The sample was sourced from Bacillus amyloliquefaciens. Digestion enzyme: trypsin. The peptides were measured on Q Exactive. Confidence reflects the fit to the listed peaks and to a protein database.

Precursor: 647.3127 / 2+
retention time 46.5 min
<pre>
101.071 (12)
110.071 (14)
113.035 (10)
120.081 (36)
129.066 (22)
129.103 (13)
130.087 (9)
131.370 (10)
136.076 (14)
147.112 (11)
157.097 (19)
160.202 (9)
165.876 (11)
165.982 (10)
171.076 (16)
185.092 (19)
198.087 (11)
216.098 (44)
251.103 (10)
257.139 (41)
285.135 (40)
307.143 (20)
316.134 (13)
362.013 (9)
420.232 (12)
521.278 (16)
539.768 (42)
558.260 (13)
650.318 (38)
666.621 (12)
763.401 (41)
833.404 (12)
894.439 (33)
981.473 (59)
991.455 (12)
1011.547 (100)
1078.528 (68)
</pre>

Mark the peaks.
- y9, 1078.528
- y8, 981.473
- b2, 216.098
- y9²⁺, 539.768
- y6, 763.401
- y5, 650.318
- y7, 894.439
- y2, 307.143
- int(PS), 185.092
- int(PS-CO), 157.097
- y4, 521.278
- y1-H2O, 129.103
- int(PSM), 316.134
- int(PSMIE), 558.260
- y3, 420.232
- b2-H2O, 198.087
- y1, 147.112
- y1-NH3, 130.087

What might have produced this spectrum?
TNPSMIETLC(+57.02)K
Confidence: 0.99